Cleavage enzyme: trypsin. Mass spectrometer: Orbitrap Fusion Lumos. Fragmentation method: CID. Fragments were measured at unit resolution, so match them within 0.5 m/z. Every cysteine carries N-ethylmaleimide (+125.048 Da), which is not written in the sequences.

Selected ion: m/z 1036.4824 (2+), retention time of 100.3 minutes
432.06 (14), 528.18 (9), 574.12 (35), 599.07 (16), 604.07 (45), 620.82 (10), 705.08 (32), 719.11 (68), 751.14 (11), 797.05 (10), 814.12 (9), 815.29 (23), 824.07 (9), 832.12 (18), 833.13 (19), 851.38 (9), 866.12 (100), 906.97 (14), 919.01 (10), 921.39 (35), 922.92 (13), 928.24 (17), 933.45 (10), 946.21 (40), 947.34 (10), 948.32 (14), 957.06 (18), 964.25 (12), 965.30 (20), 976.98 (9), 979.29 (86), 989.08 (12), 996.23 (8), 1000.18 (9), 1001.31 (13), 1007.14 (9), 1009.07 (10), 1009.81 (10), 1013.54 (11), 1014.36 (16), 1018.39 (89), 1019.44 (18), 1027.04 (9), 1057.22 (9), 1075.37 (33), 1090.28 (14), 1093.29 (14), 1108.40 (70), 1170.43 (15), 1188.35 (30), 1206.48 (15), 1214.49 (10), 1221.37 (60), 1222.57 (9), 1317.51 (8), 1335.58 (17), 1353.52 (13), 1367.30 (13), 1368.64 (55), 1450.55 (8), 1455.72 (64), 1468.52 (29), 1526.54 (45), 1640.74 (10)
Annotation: 432.06 y3+ | 604.07 y5+ | 719.11 y6+ | 866.12 y7+ | 979.29 y8+ | 1108.40 y9+ | 1221.37 y10+ | 1368.64 y11+ | 1455.72 y12+ | 1526.54 y13+ | 906.97 y16++ | 851.38 b9+ | 964.25 b10+ | 1093.29 b11+ | 1206.48 b12+ | 1353.52 b13+ | 1468.52 b14+ | 1090.28 y9-H2O+ | 528.18 b6-H2O+ | 599.07 b7-H2O+ | 833.13 b9-H2O+ | 946.21 b10-H2O+ | 1075.37 b11-H2O+ | 1188.35 b12-H2O+ | 1335.58 b13-H2O+ | 1450.55 b14-H2O+ | 1222.57 y10+ isotope
Possible identities:
* GTTGTQASFLELFDGDQER (prob. 0.99)
Modifications: none; Molecular formula: C88H134N24O34; Mass error: +0.4 ppm; Explained intensity: 60%; Backbone bonds with an ion: 11 of 18; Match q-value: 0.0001